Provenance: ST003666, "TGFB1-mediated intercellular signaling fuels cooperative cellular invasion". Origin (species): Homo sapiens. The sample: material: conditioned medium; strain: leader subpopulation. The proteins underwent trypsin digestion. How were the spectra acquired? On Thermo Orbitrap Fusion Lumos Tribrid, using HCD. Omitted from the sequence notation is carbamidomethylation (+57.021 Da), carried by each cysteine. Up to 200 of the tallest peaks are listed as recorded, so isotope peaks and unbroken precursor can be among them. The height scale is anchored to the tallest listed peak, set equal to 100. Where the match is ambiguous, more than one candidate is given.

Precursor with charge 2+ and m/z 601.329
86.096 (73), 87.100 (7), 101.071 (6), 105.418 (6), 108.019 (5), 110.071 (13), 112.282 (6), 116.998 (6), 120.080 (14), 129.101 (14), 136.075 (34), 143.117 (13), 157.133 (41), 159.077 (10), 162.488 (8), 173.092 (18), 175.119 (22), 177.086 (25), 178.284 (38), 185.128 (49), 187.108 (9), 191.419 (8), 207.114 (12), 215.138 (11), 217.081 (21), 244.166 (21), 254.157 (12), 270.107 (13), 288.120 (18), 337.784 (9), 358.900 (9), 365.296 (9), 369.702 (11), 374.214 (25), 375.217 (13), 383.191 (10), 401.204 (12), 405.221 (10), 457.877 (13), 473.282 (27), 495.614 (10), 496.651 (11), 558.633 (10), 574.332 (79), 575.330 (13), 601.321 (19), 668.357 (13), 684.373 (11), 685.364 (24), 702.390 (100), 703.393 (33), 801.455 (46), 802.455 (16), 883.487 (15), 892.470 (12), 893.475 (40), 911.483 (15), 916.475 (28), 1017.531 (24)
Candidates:
- LATDVQTVAQR, probability 0.99
Modified residues: none
Molecular formula: C50H88N16O18
Matched intensity: 61%
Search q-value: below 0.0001
Source protein: Proteasome subunit beta type-3 (PSMB3, P49720)
Location: 56-66
Organism: Homo sapiens
Neutral mass: 1200.643 Da
Specificity: one end was not made by the enzyme
Fragment annotation: immonium L/I = 86.096; immonium L/I 13C = 87.100; immonium Q = 101.071; a2 = 157.133; int. AT = 173.092; y1 = 175.119; b2 = 185.128; int. TD = 217.081; int. ATD-H2O = 270.107; int. ATD = 288.120; y3 = 374.214; y3 13C = 375.217; b4-H2O = 383.191; b4 = 401.204; y4 = 473.282; y5 = 574.332; y5 13C = 575.330; y6-H2O = 684.373; y6-NH3 = 685.364; y6 = 702.390; y6 13C = 703.393; y7 = 801.455; y7 13C = 802.455; y8 = 916.475; y9 = 1017.531